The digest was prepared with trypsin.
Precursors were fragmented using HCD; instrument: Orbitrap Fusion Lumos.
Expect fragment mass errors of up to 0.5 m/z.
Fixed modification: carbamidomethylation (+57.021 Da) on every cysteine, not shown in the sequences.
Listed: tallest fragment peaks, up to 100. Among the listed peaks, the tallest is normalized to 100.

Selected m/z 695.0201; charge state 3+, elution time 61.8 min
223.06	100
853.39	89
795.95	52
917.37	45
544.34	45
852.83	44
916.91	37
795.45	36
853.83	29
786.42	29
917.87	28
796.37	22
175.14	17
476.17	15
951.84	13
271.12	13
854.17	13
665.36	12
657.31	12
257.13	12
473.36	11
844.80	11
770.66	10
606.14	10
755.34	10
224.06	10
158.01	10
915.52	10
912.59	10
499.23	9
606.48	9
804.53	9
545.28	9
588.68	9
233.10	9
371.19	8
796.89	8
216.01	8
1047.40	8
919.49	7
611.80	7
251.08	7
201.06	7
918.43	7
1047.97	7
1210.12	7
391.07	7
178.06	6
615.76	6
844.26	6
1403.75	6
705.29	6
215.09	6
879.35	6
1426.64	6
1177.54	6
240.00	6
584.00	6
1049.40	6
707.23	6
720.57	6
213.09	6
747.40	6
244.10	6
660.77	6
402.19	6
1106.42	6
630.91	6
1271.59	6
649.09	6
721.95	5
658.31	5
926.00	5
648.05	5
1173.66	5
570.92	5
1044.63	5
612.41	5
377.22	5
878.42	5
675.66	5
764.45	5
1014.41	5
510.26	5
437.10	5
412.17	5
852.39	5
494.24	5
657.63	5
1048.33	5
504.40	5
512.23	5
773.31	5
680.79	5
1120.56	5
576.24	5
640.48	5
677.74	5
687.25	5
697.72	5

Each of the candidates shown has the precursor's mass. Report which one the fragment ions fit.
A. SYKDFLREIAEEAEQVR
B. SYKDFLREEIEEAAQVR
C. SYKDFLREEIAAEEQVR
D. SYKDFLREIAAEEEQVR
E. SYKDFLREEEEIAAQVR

E, peptide SYKDFLREEEEIAAQVR. For the b and y ions, the match counts are 13 for A, 16 for B, 14 for C, 15 for D and 20 for E.

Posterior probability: 0.99
Labelled peaks: 158.01 y1-NH3; 175.14 y1; 223.06 a2; 233.10 b2-H2O; 251.08 b2; 257.13 y2-NH3; 402.19 y3; 473.36 y4; 494.24 b4; 544.34 y5; 545.28 y5 isotope; 657.31 y6; 665.36 y11^2+; 721.95 y12^2+; 770.66 b12^2+; 786.42 y7; 795.45 y13^2+; 853.39 y14^2+; 915.52 y8; 917.37 y15^2+; 1044.63 y9; 1173.66 y10; 1426.64 b11